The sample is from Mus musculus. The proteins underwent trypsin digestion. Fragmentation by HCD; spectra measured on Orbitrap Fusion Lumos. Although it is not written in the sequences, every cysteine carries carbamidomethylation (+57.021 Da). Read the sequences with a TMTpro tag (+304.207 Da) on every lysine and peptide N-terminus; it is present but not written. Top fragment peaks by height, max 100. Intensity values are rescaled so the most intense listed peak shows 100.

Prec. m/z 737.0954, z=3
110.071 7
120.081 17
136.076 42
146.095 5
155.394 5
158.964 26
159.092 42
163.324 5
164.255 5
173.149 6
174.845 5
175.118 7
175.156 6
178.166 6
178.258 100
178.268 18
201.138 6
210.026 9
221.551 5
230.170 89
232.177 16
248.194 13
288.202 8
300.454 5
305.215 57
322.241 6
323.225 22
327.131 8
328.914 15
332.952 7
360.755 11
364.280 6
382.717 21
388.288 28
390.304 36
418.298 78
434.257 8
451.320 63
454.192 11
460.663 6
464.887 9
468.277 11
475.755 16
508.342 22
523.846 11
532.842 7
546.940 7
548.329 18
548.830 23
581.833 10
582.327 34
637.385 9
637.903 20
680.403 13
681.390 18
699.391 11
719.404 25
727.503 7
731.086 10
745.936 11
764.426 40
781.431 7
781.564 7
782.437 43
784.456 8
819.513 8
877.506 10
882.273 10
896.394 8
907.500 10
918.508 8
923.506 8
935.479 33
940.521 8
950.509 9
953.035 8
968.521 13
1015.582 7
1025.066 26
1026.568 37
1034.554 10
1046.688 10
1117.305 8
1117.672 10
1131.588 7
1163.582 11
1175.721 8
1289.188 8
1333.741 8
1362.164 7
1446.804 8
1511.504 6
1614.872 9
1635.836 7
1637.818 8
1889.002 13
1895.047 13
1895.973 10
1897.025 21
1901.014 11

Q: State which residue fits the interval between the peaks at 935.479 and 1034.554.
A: Here the gap is 99.075, a match for valine (V) with its residue mass of 99.068.

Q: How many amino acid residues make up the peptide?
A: Number of residues: 10.

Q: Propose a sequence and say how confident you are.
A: LWDTDVEYKK, probability 99%

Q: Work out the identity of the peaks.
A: 451.32 y1; 1046.69 y3; 523.85 y3²⁺; 1175.72 y4; 637.90 y5²⁺; 745.94 y7²⁺; 418.30 b1; 719.40 b3; 935.48 b5; 1034.55 b6; 1163.58 b7; 390.30 a1; 731.09 prec-H2O³⁺; 136.08 imm Y; 159.09 imm W; 305.22 cleaved tag